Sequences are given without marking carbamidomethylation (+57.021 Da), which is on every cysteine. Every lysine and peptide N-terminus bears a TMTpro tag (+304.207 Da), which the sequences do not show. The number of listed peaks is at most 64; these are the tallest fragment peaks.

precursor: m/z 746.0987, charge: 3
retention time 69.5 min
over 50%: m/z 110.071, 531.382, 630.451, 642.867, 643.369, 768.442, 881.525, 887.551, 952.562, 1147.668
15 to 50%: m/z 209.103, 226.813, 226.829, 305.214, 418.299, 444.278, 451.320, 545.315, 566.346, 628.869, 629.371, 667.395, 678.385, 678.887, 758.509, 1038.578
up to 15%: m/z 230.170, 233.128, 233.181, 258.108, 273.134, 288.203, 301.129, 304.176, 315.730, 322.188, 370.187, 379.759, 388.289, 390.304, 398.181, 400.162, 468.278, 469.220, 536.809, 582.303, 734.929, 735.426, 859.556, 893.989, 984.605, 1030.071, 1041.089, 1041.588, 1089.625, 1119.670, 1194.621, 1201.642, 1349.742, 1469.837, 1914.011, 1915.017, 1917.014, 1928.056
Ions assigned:
y1 +K	451.320
y2 +D	566.346
y3 +T	667.395
y4 +T	768.442
y5 +I	881.525
y6 +A	952.562
y7 +H	1089.625
y7^2	545.315
y9 +PY	1349.742
b1 +L	418.299
b2 +L	531.382
b3 +V	630.451
b4 +Q	758.509
b5 +E	887.551
b6 +P	984.605
b7 +Y	1147.668
b8^2 +H	642.867
b9^2 +A	678.385
b10^2 +I	734.929
a1	390.304
a5	859.556
a7	1119.670
int HA	209.103
int QE	258.108
int YH-CO	273.134
int YH	301.129
int HAI	322.188
int PYH	398.181
int PYHA	469.220
int PYHAI	582.303
Imm-H	110.071
cleaved tag	305.214
b8^2 M+1	643.369
b9^2 M+1	678.887
b10^2 M+1	735.426
Hits: {"LLVQEPYHAITTDK": 0.99}
Modified residues: only the fixed ones
Chemical formula: C90[13C]14H168N20[15N]4O29
Calculated monoisotopic mass: 2235.2760 Da
Mass error: -0.8 ppm
Explained intensity: 78%
Precursor neutral mass: 2235.274 Da
Stretches of unproven order: none

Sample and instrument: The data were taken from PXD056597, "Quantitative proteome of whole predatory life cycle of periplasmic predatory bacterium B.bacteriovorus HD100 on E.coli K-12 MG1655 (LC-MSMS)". The biological source of the sample is Bdellovibrio bacteriovorus HD100. Proteins were cut into peptides with trypsin. Source instrument: Orbitrap Fusion Lumos.